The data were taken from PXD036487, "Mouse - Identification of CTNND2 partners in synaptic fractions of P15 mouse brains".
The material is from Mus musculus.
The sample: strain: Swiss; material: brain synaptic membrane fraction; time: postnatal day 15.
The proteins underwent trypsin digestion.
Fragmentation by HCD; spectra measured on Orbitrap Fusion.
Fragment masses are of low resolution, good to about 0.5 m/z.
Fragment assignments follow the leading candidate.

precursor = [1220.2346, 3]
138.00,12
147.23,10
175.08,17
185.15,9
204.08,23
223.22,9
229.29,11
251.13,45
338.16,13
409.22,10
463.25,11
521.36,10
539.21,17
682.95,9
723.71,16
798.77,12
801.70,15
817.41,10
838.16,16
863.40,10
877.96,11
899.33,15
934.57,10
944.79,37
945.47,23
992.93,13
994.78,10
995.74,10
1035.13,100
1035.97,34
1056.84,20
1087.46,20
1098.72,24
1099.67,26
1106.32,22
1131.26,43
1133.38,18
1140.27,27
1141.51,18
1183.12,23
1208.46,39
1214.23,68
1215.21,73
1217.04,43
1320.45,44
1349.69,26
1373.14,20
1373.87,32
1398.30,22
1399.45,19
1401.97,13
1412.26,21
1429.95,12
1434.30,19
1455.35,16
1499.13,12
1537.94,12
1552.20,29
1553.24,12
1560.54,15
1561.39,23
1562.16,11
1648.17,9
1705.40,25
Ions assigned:
m/z 1214.23: prec-H2O+++
m/z 251.13: b2
m/z 944.79: y17++
m/z 1133.38: y20++
m/z 539.21: b5
m/z 1455.35: y26++
m/z 1560.54: y28++
m/z 338.16: b3
m/z 798.77: y21+++
m/z 1429.95: b26++
m/z 521.36: b5-H2O
m/z 863.40: b8
m/z 994.78: y18++
m/z 147.23: y1
m/z 223.22: a2
Peptide matches:
1) LHSSNPNLCADIEFQ(+0.98)TPPSHLTDPLESSTDYTK	35%
2) none of these	65%
Precursor neutral mass: 3657.682 Da